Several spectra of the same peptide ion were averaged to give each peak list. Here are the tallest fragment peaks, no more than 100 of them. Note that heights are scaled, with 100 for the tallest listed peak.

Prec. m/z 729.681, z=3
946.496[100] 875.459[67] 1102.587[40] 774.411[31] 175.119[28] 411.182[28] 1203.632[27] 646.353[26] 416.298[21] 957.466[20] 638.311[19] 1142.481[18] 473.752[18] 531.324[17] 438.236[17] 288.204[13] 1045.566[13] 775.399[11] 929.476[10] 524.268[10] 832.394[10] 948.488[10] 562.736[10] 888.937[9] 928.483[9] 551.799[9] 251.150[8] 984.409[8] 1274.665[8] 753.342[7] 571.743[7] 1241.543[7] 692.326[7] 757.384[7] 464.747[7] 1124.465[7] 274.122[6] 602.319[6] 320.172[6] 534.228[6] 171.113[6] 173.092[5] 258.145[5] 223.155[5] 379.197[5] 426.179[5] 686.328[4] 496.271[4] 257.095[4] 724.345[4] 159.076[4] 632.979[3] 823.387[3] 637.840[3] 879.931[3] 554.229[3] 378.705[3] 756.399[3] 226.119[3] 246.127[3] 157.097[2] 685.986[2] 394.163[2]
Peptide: IC[+57.0215]HLNN[+0.9840]C[+57.0215]ATGVATQDDKLR
Probability: 0.90
Lower-ranked matches: IC[+57.0215]HLN[+0.9840]NC[+57.0215]ATGVATQDDKLR (prob. 0.05)
Too few site-determining ions to place the modification firmly.
Chemical formula: C88H147N29O32S2
Calculated mass: 2186.0208 Da
Share of listed intensity explained: 92%
Protein: Glutamate synthase [NADPH] large chain (gltB, P09831)
Position in protein: 1107-1125
Protein's organism: Escherichia coli
Residues whose order the peaks leave open: I1-C2
Interpreted peaks (best match):
int GV 157.097
int TG 159.076
int VA 171.113
int AT 173.092
y1 175.119
int HL-CO 223.155
a2 246.127
int HL 251.150
int TGV 258.145
b2 274.122
y2 288.204
y6-H2O²⁺ 378.705
y6-NH3²⁺ 379.197
b3 411.182
y3 416.298
y7²⁺ 438.236
y8-H2O²⁺ 464.747
y8²⁺ 473.752
a4 496.271
b4 524.268
y4 531.324
b9-H2O²⁺ 534.228
y10²⁺ 551.799
b10-H2O²⁺ 562.736
b10²⁺ 571.743
y11²⁺ 602.319
y12²⁺ 637.840
b5 638.311
y5 646.353
b6 753.342
y6-H2O 756.399
y6-NH3 757.384
y6 774.411
y15-H2O²⁺ 823.387
y15²⁺ 832.394
y7 875.459
y16-H2O²⁺ 879.931
y16²⁺ 888.937
y8-H2O 928.483
y8-NH3 929.476
y8 946.496
y17²⁺ 957.466
b8 984.409
y9 1045.566
y10 1102.587
b10-H2O 1124.465
b10 1142.481
y11 1203.632
b11 1241.543
y12 1274.665

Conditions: Biological source: Escherichia coli. Spectra were acquired by HCD fragmentation.